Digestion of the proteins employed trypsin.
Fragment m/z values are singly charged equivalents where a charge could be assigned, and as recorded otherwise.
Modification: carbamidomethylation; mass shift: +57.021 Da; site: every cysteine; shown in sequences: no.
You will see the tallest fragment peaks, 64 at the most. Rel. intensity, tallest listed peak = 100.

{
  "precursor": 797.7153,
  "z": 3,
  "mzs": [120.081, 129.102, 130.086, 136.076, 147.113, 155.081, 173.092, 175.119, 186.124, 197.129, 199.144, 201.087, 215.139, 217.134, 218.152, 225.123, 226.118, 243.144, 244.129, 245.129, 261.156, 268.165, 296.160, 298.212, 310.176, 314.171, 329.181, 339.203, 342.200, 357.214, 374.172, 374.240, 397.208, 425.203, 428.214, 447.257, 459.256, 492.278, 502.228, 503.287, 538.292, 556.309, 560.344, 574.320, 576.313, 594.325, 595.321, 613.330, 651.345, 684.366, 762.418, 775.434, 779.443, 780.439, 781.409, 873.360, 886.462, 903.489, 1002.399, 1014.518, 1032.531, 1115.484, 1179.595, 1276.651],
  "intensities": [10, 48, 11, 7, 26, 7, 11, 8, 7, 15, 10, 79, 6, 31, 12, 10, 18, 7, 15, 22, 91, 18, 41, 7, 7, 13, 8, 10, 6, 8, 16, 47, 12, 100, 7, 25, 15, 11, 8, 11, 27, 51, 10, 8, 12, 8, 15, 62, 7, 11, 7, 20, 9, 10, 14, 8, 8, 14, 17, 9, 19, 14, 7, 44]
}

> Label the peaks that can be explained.
b2+ (201.087) | y1-H2O+ (129.102) | y11+ (1276.651) | y1+ (147.113) | y4+ (447.257) | y7+ (775.434) | y9+ (1032.531) | b9+ (1002.399) | internal-PFE (374.172) | y8+ (903.489) | b10+ (1115.484) | y2+ (218.152) | y1-NH3+ (130.086) | a2+ (173.092) | imm. F (120.081) | y5+ (560.344) | y9-H2O+ (1014.518) | y8-NH3+ (886.462) | y3-NH3+ (329.181) | b8+ (873.360) | internal-PFEQ (502.228) | y10+ (1179.595)

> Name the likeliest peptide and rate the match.
AEGKQEDDELPFEQSQITQAK 0.99